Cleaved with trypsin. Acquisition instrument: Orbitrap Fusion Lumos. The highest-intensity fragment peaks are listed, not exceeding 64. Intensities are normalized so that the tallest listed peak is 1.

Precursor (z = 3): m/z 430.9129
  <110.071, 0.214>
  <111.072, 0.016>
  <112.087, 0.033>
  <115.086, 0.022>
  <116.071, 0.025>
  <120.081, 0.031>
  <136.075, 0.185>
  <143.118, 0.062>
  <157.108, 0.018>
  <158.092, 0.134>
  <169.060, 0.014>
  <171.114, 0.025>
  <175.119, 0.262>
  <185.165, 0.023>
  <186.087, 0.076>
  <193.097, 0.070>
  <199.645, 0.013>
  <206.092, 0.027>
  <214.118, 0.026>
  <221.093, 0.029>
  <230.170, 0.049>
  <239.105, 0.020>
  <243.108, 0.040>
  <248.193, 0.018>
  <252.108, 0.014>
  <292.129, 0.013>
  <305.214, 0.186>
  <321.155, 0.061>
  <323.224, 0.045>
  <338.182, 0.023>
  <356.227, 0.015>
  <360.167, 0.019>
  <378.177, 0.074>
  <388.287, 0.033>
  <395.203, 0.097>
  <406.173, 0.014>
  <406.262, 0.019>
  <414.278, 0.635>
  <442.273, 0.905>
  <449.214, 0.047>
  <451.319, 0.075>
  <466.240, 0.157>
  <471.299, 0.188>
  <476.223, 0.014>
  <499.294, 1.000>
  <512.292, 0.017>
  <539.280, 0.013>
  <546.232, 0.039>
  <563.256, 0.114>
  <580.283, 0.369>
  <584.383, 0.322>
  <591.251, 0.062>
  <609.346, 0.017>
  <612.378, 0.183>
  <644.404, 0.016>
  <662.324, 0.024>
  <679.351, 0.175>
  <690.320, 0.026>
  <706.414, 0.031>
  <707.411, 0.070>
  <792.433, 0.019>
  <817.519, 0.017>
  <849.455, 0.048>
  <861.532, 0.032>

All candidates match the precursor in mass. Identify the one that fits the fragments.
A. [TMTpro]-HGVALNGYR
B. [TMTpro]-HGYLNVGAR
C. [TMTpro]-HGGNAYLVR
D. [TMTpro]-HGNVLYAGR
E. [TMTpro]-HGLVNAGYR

Answer: E
Matching the b and y ions to the spectrum gives 7 for A, 5 for B, 5 for C, 6 for D and 12 for E.

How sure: 0.99
Matched peaks: b2 = 499.294; b1 = 442.273; a1 = 414.278; y5 = 580.283; a3 = 584.383; y1 = 175.119; imm(H) = 110.071; a2 = 471.299; whole tag = 305.214; imm(Y) = 136.075; b3 = 612.378; y6 = 679.351; y4 = 466.240; y1-NH3 = 158.092; y5-NH3 = 563.256; y3 = 395.203; int(NA) = 186.087; y3-NH3 = 378.177; int(GY-CO) = 193.097; int(GL-CO) = 143.118; y2-NH3 = 321.155; y8 = 849.455; y4-NH3 = 449.214; int(NAG) = 243.108; imm(R-NH3) = 112.087; int(GY) = 221.093; int(VN) = 214.118; int(GL) = 171.114; y6-NH3 = 662.324; y2 = 338.182; y7 = 792.433; y1-H2O = 157.108; b4++ = 356.227; int(NAGY) = 406.173; int(AGY) = 292.129